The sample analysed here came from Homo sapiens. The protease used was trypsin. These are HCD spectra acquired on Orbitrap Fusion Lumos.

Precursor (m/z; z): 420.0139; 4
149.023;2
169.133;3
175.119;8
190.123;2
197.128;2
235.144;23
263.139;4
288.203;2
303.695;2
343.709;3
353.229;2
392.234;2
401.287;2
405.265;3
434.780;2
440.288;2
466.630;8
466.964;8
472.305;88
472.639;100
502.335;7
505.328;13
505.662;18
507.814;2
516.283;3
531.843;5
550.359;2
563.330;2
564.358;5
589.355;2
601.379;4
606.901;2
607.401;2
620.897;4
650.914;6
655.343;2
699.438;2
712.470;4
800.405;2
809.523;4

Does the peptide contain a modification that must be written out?
No modifications to list.

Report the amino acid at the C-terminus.
Residue: arginine (R).

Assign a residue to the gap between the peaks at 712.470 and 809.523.
A residue mass of 97.053, that of proline (P), matches the observed gap of 97.053.

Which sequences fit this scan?
#1 YVPVRPRPPITLLR | near certain, 99%

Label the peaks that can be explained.
VP-28 internal 169.133; y1 175.119; VP internal 197.128; a2 235.144; b2 263.139; y2 288.203; PVR internal 353.229; y3 401.287; y7(2+) 405.265; y12(3+) 472.305; y12(3+) 13C 472.639; y4 502.335; y13(3+) 505.328; y13(3+) 13C 505.662; y9(2+) 531.843; y10-17(2+) 601.379; y11-17(2+) 650.914; y12-17(2+) 699.438; y6 712.470; y7 809.523

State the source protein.
Histone deacetylase complex subunit SAP130 (SAP130, Q9H0E3), residues 888 to 901.